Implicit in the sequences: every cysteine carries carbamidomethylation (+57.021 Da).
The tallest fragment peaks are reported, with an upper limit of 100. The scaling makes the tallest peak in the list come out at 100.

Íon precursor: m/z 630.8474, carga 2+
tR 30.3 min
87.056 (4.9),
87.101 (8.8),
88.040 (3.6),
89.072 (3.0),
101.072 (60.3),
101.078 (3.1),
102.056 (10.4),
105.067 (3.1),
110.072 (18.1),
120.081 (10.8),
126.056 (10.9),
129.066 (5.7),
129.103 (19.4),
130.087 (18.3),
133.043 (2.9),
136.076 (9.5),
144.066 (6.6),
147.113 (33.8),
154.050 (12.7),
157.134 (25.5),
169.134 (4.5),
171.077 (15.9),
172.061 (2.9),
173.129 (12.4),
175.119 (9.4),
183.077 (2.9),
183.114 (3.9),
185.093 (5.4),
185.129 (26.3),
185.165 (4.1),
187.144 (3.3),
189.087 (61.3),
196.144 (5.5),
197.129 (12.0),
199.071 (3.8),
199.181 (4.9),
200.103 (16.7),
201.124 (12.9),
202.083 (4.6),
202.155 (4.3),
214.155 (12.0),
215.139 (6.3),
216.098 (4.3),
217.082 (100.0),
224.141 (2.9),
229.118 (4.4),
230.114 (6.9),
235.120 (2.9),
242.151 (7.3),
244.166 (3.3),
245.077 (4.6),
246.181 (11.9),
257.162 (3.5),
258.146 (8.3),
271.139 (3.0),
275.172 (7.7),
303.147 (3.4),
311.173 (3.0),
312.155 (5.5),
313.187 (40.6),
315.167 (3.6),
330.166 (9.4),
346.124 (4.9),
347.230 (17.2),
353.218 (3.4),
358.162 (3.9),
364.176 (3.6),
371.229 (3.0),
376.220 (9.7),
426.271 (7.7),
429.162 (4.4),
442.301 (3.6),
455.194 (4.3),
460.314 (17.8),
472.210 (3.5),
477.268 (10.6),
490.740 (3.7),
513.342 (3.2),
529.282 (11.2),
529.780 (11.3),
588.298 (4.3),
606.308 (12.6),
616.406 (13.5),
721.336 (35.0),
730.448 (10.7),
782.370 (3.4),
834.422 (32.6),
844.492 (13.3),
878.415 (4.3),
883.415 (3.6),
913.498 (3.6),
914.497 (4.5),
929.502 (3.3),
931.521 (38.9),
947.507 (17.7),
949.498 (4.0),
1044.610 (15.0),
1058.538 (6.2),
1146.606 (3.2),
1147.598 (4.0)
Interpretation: SELSNNGVLTVK
Confidence: 99%
Mods: none
Formula: C53H93N15O20
Error: +6.4 ppm
Explained intensity: 38%
Cleavages seen: 9 of 11
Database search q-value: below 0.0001
Observed mass: 1259.680 Da
Residues whose order the peaks leave open: S1-E2, G7-V8
Assignments:
- 87.056: imm. N
- 102.056: imm. E
- 129.103: y1-H2O
- 130.087: y1-NH3
- 147.113: y1
- 189.087: a2
- 199.071: b2-H2O
- 217.082: b2
- 246.181: y2
- 271.139: int(NGV)
- 312.155: b3-H2O
- 315.167: int(LSN)
- 330.166: b3
- 347.230: y3
- 371.229: int(GVLT)
- 442.301: y4-H2O
- 460.314: y4
- 616.406: y6
- 730.448: y7
- 844.492: y8
- 914.497: y9-NH3
- 931.521: y9
- 1044.610: y10

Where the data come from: The protein sample was treated with trypsin for digestion. The spectra were recorded with HCD fragmentation.